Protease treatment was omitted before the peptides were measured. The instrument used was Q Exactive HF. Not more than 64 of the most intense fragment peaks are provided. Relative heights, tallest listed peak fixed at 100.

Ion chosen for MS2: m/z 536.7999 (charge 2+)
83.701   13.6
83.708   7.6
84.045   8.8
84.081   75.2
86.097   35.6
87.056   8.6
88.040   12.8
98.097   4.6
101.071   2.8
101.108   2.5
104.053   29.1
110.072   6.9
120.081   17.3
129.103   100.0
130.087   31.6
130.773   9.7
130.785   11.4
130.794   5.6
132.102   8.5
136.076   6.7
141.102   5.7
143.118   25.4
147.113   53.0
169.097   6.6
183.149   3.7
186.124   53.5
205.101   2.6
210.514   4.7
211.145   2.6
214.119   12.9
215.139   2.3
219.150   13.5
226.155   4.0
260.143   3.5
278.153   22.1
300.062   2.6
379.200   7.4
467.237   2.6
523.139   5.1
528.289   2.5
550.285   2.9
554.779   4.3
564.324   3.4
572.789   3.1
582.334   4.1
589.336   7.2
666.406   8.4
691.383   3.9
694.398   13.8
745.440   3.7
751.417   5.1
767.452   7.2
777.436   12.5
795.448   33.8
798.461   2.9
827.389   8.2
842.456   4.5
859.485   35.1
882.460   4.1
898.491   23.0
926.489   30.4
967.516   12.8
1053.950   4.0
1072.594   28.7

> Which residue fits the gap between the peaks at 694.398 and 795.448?
Taking the difference yields 101.050, in agreement with threonine (T), residue mass 101.048.

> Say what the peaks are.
{"147.113": "y1 +K", "278.153": "y2 +M", "379.200": "y3 +T", "589.336": "y5 +PL", "745.440": "y6 +R", "859.485": "y7 +N", "214.119": "b2 +NV", "694.398": "b6", "795.448": "b7 +T", "926.489": "b8 +M", "129.103": "y1-18", "130.087": "y1-17", "260.143": "y2-18", "842.456": "y7-17", "467.237": "b4-17", "777.436": "b7-18", "87.056": "a1", "186.124": "a2", "666.406": "a6", "767.452": "a7", "898.491": "a8", "528.289": "prec-17^2", "1072.594": "prec", "183.149": "internal PL-28", "211.145": "internal PL", "215.139": "internal LT", "84.081": "Imm-K-17", "86.097": "Imm-L/I", "101.108": "Imm-K", "104.053": "Imm-M"}

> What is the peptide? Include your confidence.
NVNRPLTMK
Confidence in the match: 0.99

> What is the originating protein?
Endothelial transcription factor GATA-2 (GATA2, P23769), residues 381 to 389.

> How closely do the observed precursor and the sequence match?
The error is -0.6 ppm, given a calculated m/z of 536.8002.

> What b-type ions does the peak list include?
b2, b6, b7 and b8.